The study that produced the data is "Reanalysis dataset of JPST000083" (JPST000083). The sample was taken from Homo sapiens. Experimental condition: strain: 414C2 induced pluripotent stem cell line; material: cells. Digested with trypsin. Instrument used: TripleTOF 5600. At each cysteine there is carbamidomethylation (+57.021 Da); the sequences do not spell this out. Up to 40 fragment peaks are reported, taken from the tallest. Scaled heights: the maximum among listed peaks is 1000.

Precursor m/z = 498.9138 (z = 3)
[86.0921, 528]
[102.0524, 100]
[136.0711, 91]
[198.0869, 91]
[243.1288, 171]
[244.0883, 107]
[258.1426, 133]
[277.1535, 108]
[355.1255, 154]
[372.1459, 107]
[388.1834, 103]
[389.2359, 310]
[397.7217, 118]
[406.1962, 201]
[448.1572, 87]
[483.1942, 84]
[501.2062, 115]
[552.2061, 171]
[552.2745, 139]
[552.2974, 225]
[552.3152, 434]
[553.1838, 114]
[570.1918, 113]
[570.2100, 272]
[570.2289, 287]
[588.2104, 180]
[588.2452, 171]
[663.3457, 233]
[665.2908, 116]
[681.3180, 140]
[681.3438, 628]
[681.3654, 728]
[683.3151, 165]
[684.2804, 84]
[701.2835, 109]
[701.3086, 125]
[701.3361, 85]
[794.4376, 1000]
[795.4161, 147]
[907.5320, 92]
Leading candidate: ENEQSLLEYLEK (strong)
Matched intensity: 45%
Bonds covered: 5 of 11
Protein: DNA mismatch repair protein Msh6 (MSH6, P52701)
Position in protein: 946-957
Order not fixed by the main ion series: E1-N2, E3-L6, L10-K12
Fragment ions:
[86.0921, 528] = none
[102.0524, 100] = none
[136.0711, 91] = none
[198.0869, 91] = none
[243.1288, 171] = none
[244.0883, 107] = b2
[258.1426, 133] = y2-18
[277.1535, 108] = int(YL)
[355.1255, 154] = b3-18
[372.1459, 107] = none
[388.1834, 103] = int(LEY-18)
[389.2359, 310] = y3
[397.7217, 118] = y6^2+
[406.1962, 201] = int(LEY)
[448.1572, 87] = none
[483.1942, 84] = none
[501.2062, 115] = none
[552.2061, 171] = none
[552.2745, 139] = none
[552.2974, 225] = y4
[552.3152, 434] = none
[553.1838, 114] = none
[570.1918, 113] = none
[570.2100, 272] = b5-18
[570.2289, 287] = none
[588.2104, 180] = none
[588.2452, 171] = none
[663.3457, 233] = y5-18
[665.2908, 116] = none
[681.3180, 140] = none
[681.3438, 628] = y5
[681.3654, 728] = none
[683.3151, 165] = none
[684.2804, 84] = b6-17
[701.2835, 109] = none
[701.3086, 125] = b6
[701.3361, 85] = none
[794.4376, 1000] = y6
[795.4161, 147] = none
[907.5320, 92] = none